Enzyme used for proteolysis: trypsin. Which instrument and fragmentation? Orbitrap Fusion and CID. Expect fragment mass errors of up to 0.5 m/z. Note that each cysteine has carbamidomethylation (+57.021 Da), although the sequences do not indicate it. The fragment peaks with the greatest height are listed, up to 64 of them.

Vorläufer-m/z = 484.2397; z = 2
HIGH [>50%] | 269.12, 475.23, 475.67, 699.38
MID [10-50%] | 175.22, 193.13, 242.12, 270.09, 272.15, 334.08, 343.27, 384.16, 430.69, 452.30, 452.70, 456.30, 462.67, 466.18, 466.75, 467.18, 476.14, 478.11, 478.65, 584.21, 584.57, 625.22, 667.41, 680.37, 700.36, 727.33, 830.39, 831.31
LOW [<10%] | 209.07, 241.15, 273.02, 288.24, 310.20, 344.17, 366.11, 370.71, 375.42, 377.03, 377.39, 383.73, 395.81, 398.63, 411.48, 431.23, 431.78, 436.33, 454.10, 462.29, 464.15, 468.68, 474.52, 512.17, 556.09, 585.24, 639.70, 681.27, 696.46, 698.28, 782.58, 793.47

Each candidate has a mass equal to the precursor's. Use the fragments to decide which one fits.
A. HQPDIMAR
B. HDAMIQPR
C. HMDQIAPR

C

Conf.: 99%
Ions assigned:
175.22: y(1)
241.15: a(2)
269.12: b(2)
272.15: y(2)
343.27: y(3)
366.11: b(3)-H2O
384.16: b(3)
456.30: y(4)
475.67: precursor-H2O++
512.17: b(4)
584.21: y(5)
625.22: b(5)
696.46: b(6)
699.38: y(6)
700.36: y(6) M+1
793.47: b(7)
830.39: y(7)